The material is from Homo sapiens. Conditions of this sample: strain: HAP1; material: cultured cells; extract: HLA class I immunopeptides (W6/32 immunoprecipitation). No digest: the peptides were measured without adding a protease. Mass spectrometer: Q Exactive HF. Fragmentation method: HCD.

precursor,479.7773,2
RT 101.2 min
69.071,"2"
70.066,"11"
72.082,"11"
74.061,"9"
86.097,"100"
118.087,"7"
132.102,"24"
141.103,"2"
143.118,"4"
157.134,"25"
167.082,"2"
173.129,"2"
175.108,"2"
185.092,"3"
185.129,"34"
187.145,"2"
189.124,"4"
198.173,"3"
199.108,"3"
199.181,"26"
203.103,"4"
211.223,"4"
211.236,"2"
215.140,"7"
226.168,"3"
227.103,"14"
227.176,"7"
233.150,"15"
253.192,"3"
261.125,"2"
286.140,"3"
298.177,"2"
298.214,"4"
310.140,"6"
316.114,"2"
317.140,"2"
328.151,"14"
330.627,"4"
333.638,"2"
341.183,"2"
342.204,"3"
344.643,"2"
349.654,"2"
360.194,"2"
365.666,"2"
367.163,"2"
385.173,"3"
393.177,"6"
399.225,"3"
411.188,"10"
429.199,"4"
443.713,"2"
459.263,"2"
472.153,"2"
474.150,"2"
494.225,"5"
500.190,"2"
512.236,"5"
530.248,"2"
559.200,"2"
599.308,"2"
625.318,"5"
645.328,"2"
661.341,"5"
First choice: ALIPETTTL (0.70); alternatively something unlisted (0.30)
Peak assignments: 70.066 imm P, 74.061 imm T, 86.097 imm L/I, 132.102 y1, 157.134 a2, 175.108 TT-28 internal, 185.092 TT-18 internal, 185.129 b2, 199.108 PE-28 internal, 199.181 LI-28 internal, 203.103 TT internal, 215.140 y2-18, 227.103 PE internal, 227.176 LI internal, 233.150 y2, 298.214 b3, 310.140 PET-18 internal, 328.151 PET internal, 429.199 PETT internal, 530.248 PETTT internal, 661.341 y6